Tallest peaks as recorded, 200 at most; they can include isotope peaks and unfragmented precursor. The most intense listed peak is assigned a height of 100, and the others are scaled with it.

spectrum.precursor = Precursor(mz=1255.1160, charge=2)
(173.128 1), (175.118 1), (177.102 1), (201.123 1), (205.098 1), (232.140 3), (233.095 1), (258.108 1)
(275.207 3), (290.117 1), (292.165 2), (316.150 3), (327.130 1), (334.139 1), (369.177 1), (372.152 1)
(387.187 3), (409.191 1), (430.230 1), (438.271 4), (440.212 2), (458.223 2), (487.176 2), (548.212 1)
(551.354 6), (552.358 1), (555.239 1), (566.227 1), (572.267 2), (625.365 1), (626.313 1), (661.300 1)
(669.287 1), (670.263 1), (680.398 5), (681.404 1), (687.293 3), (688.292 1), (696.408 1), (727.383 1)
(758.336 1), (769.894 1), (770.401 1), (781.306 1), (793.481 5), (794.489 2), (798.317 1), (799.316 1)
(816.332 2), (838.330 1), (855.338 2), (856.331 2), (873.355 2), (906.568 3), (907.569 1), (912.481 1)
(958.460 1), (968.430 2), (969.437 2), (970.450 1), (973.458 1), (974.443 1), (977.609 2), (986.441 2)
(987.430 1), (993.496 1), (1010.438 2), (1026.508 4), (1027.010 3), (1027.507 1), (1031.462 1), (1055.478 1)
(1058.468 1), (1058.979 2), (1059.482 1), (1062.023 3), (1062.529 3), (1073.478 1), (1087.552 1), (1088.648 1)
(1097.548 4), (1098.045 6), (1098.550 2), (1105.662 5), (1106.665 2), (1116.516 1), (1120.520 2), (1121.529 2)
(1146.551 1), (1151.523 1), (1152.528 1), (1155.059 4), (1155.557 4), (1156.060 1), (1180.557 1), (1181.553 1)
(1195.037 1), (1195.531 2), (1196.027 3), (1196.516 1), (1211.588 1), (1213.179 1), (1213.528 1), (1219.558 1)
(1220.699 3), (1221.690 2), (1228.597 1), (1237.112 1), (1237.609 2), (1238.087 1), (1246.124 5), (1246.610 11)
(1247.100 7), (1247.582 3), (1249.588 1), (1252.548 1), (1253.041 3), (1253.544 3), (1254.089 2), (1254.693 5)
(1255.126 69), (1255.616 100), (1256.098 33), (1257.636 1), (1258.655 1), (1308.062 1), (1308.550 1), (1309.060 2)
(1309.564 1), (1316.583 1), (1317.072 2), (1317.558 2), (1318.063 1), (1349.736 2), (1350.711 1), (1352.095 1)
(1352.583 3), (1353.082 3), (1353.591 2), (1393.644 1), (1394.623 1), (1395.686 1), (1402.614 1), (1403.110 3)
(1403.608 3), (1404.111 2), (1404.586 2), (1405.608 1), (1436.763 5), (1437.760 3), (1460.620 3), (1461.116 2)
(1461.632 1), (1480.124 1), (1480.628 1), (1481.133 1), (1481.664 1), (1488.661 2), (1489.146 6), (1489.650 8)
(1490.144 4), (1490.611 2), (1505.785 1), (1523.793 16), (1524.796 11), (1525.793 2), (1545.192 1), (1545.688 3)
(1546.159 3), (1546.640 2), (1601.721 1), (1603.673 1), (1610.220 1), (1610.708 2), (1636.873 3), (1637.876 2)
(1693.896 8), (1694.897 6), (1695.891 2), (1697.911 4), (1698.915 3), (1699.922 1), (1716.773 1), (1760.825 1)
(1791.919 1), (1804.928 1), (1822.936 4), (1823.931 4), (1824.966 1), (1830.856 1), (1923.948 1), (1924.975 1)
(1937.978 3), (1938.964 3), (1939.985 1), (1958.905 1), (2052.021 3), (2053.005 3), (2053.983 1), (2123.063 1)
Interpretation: SIDAANDEGISSEDQALLELYKK
Probability correct: 0.99
Modifications: none; Formula: C107H173N27O42; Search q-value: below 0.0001; Neutral mass: 2508.217 Da; Residues the ladder does not order: S1-I2
Fragment matches: 173.128 -> a2; 201.123 -> b2; 258.108 -> int DAA; 275.207 -> y2; 292.165 -> int YK; 316.150 -> b3; 369.177 -> b4-H2O; 372.152 -> int DAAN; 387.187 -> b4; 430.230 -> a5; 438.271 -> y3; 440.212 -> b5-H2O; 458.223 -> b5; 551.354 -> y4; 552.358 -> y4 13C; 555.239 -> b6-NH3; 572.267 -> b6; 669.287 -> b7-H2O; 670.263 -> b7-NH3; 680.398 -> y5; 681.404 -> y5 13C; 687.293 -> b7; 688.292 -> b7 13C; 793.481 -> y6; 794.489 -> y6 13C; 798.317 -> b8-H2O; 799.316 -> b8-H2O 13C; 816.332 -> b8; 855.338 -> b9-H2O; 856.331 -> b9-NH3; 873.355 -> b9; 906.568 -> y7; 907.569 -> y7 13C; 968.430 -> b10-H2O; 969.437 -> b10-H2O 13C; 977.609 -> y8; 986.441 -> b10; 1026.508 -> y18 2+; 1027.010 -> y18 2+ 13C; 1027.507 -> y18 2+ 13C2; 1062.023 -> y19 2+; 1062.529 -> y19 2+ 13C; 1073.478 -> b11; 1097.548 -> y20 2+; 1098.045 -> y20 2+ 13C; 1098.550 -> y20 2+ 13C2; 1105.662 -> y9; 1106.665 -> y9 13C; 1146.551 -> y21-NH3 2+; 1155.059 -> y21 2+; 1155.557 -> y21 2+ 13C; 1156.060 -> y21 2+ 13C2; 1220.699 -> y10; 1246.124 -> precursor-H2O 2+; 1246.610 -> precursor-NH3 2+; 1255.126 -> precursor 2+; 1349.736 -> y11; 1404.586 -> b14; 1436.763 -> y12; 1437.760 -> y12 13C; 1505.785 -> y13-H2O; 1523.793 -> y13; 1524.796 -> y13 13C; 1525.793 -> y13 13C2; 1603.673 -> b16; 1636.873 -> y14; 1637.876 -> y14 13C; 1693.896 -> y15; 1694.897 -> y15 13C; 1695.891 -> y15 13C2; 1804.928 -> y16-H2O; 1822.936 -> y16; 1823.931 -> y16 13C; 1937.978 -> y17; 2052.021 -> y18; 2123.063 -> y19

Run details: Sample details: organism: Synechococcus; treatment: cyanophage infection. Protein cleavage by trypsin. The spectra come from Q Exactive, and fragmentation was by HCD.